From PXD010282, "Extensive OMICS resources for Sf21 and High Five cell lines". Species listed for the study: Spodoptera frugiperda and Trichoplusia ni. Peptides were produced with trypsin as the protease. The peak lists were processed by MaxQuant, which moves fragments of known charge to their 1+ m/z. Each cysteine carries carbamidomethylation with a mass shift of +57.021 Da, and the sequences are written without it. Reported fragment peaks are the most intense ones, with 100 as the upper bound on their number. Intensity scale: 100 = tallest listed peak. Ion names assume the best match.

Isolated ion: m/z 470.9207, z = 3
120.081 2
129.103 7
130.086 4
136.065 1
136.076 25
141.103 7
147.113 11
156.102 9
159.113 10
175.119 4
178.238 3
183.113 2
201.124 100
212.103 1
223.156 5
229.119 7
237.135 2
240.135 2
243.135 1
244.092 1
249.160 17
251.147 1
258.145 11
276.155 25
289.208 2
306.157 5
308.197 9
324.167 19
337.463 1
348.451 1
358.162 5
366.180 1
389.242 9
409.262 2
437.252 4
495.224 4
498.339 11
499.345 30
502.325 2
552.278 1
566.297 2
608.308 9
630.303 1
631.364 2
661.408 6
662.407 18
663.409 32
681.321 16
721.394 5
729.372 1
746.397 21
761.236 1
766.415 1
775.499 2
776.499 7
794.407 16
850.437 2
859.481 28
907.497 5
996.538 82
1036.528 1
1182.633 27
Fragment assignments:
129.103	y1-H2O+
130.086	y1-NH3+
147.113	y1+
201.124	a2+
229.119	b2+
237.135	VH internal
243.135	EI internal
258.145	y2-H2O+
276.155	y2+
306.157	SVH-H2O internal
324.167	SVH internal
358.162	IDE internal
366.180	HID internal
389.242	y3+
437.252	ISVH internal
495.224	HIDE internal
502.325	y4+
552.278	b5+
631.364	y5+
729.372	y6-NH3+
746.397	y6+
859.481	y7+
996.538	y8+
1182.633	y10+
First choice: DISVHIDEIIEK (confidence 0.99)
Mods: none | Elemental formula: C62H103N15O22 | Cleavages seen: 9 of 11 | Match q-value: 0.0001 | Protein match: Coiled-coil domain-containing protein 43 (LOC113493237, A0A7E5VF59) | Order not fixed by the main ion series: D1-I2, S3-V4